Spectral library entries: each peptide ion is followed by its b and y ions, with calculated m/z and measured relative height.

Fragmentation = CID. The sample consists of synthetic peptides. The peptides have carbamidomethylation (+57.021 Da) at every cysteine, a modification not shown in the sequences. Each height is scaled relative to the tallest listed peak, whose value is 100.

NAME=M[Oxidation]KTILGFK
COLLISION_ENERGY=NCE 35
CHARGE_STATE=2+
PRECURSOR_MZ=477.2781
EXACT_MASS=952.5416
147.113=6 y1
276.138=29 b2
294.181=7 y2
351.203=27 y3
377.185=8 b3
404.225=5 b7++
464.287=20 y4
490.269=3 b4
577.371=23 y5
603.353=12 b5
660.375=18 b6
678.419=100 y6
806.513=7 y7
807.443=20 b7

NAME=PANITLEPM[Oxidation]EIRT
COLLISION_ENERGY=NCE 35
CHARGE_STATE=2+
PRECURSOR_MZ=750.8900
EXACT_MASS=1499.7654
276.167=5 y2
283.140=20 b3
389.251=8 y3
396.224=23 b4
497.272=12 b5
518.293=7 y4
553.282=2 y9++
609.824=6 y10++
610.356=21 b6
665.329=3 y5
666.845=6 y11++
691.361=86 b12++
702.364=4 y12++
739.398=23 b7
762.381=100 y6
836.451=2 b8
891.424=77 y7
983.487=2 b9
1004.508=47 y8
1105.556=88 y9
1112.529=5 b10
1218.640=9 y10
1225.613=8 b11
1332.683=7 y11
1403.720=2 y12

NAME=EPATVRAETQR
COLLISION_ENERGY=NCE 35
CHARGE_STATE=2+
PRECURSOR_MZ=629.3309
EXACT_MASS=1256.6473
363.201=2 b7++
404.225=5 y3
516.283=2 y9++
564.810=100 y10++
604.305=3 y5
725.394=2 b7
854.437=4 b8
1083.543=2 b10

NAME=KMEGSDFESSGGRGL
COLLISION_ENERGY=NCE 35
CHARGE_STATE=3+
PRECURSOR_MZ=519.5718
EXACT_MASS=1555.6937
189.123=2 y2
260.143=2 b2
273.653=9 y6++
317.169=31 y7++
345.224=2 y3
381.691=4 y8++
389.185=5 b3
398.171=5 b7++
402.246=32 y4
446.207=8 b4
455.225=5 y9++
459.267=100 y5
462.692=45 b8++
506.208=26 b9++
533.239=8 b5
546.299=32 y6
549.724=42 b10++
556.254=2 y11++
578.235=26 b11++
584.765=2 y12++
606.745=5 b12++
633.331=37 y7
648.266=14 b6
649.286=10 y13++
684.796=11 b13++
713.307=24 b14++
714.807=9 y14++
762.374=4 y8
795.334=15 b7
909.442=1 y9
924.377=21 b8
1011.409=5 b9

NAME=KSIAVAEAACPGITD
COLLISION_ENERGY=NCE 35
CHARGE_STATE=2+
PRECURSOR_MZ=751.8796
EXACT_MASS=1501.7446
235.092=5 y2
329.218=2 b3
400.255=3 b4
499.324=21 b5
502.251=64 y5
549.784=2 b11++
570.361=14 b6
578.295=5 b12++
634.837=27 b13++
662.281=30 y6
685.361=100 b14++
699.404=24 b7
733.319=14 y7
770.441=13 b8
804.356=13 y8
841.478=29 b9
933.398=7 y9
1001.508=83 b10
1004.435=21 y10
1098.561=1 b11
1103.504=3 y11
1155.583=5 b12
1174.541=2 y12
1268.667=24 b13

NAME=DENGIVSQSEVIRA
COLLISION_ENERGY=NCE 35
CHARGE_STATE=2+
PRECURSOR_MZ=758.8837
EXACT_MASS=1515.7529
245.077=2 b2
246.156=17 y2
359.240=17 y3
416.141=9 b4
458.309=19 y4
529.225=22 b5
551.317=3 y10++
587.351=12 y5
628.294=29 b6
636.849=14 y12++
674.383=28 y6
701.370=8 y13++
714.360=35 b13++
715.326=34 b7
802.442=15 y7
843.384=12 b8
889.474=98 y8
930.416=7 b9
988.542=100 y9
1059.459=10 b10
1101.626=6 y10
1158.527=18 b11
1271.611=35 b12
1272.691=20 y12

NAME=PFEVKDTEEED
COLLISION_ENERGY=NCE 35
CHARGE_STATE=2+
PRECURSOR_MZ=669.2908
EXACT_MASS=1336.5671
245.128=28 b2
263.087=4 y2
374.171=28 b3
392.130=3 y3
409.208=1 b7++
433.175=2 y7++
473.239=27 b4
473.729=6 b8++
521.173=3 y4
538.251=9 b9++
547.230=3 y9++
601.334=14 b5
602.772=100 b10++
620.764=3 y10++
622.220=6 y5
716.361=7 b6
737.247=4 y6
817.409=7 b7
865.342=25 y7
946.452=24 b8
964.411=27 y8
1075.494=40 b9
1093.453=51 y9
1204.537=2 b10
1240.522=8 y10

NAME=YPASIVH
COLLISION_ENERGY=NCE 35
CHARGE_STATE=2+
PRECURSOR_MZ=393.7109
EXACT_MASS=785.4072
156.077=10 y1
255.145=2 y2
261.123=16 b2
312.179=100 y6++
332.160=4 b3
368.229=2 y3
455.261=9 y4
526.298=42 y5
532.277=3 b5
623.351=18 y6
631.345=5 b6

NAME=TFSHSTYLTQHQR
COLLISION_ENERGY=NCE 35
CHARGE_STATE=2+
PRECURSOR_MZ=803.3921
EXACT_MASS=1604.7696
303.178=9 y2
331.151=2 b6++
336.155=2 b3
412.682=2 b7++
440.236=40 y3
469.224=4 b8++
473.214=14 b4
560.246=23 b5
567.289=6 y9++
568.295=31 y4
583.777=2 b10++
635.818=43 y10++
652.307=24 b11++
661.294=29 b6
669.343=69 y5
679.334=86 y11++
752.868=11 y12++
782.427=72 y6
824.357=13 b7
937.441=32 b8
945.490=63 y7
1038.489=11 b9
1046.538=75 y8
1133.570=100 y9
1166.548=19 b10
1270.629=5 y10
1303.607=20 b11
1357.661=11 y11
1431.665=14 b12

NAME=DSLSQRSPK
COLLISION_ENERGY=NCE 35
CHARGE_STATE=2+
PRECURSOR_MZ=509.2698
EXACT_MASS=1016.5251
203.066=2 b2
244.166=6 y2
316.150=2 b3
331.198=4 y3
351.698=7 y6++
403.182=2 b4
408.240=16 y7++
436.217=2 b8++
451.756=100 y8++
487.299=10 y4
615.357=8 y5
687.342=5 b6
702.389=22 y6
774.374=12 b7
815.473=3 y7

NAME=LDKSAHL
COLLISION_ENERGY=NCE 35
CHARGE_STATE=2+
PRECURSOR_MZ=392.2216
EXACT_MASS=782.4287
132.102=4 y1
229.118=33 b2
269.161=15 y2
278.166=60 y5++
326.674=97 b6++
335.680=100 y6++
340.198=4 y3
357.213=6 b3
427.230=38 y4
515.282=8 b5
555.325=61 y5
652.341=19 b6
670.352=29 y6